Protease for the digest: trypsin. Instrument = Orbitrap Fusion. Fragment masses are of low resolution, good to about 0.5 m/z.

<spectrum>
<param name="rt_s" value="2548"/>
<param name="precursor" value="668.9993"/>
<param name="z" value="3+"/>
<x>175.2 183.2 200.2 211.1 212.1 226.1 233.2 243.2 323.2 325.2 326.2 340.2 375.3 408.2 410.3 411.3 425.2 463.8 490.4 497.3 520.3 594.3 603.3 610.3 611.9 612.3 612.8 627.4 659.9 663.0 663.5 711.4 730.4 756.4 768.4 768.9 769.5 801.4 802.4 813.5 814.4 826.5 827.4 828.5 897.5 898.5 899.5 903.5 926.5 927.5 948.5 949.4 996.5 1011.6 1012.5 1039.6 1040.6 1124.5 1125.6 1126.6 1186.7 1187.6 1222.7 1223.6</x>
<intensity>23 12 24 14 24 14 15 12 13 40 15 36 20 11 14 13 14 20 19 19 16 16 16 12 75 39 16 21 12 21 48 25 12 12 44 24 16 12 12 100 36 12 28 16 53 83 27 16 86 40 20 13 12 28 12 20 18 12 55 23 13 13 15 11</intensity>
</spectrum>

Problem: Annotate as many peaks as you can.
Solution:
ion	m/z
y1 +R	175.2
y3 +IS	375.3
y4 +D	490.4
y5 +H	627.4
y6 +E	756.4
y7 +G	813.5
y8 +L	926.5
y8++	463.8
y9 +I	1039.6
y9++	520.3
y10 +F	1186.7
y10++	594.3
y13++ +DSF	768.4
b2 +QN	243.2
y5-NH3	610.3
b2-NH3	226.1
b3-NH3	340.2
b7-H2O	801.4
b7-NH3	802.4
b8-H2O	948.5
precursor-H2O+++	663.5
y7 13C	814.4
y8 13C	927.5
b8-H2O 13C	949.4
y10 13C	1187.6

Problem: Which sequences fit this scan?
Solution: QNNIDSFFILGEHDISR
Confidence in the match: very high

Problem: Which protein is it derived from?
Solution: DNA double-strand break repair protein Mre11 (mre11, A9A1G1), residues 73 to 89.

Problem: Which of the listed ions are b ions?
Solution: b2.

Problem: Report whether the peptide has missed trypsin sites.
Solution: There are none.

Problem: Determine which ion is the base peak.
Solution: Peak at m/z 813.5, assigned y7: the last 7 residues (GEHDISR), charge 1+.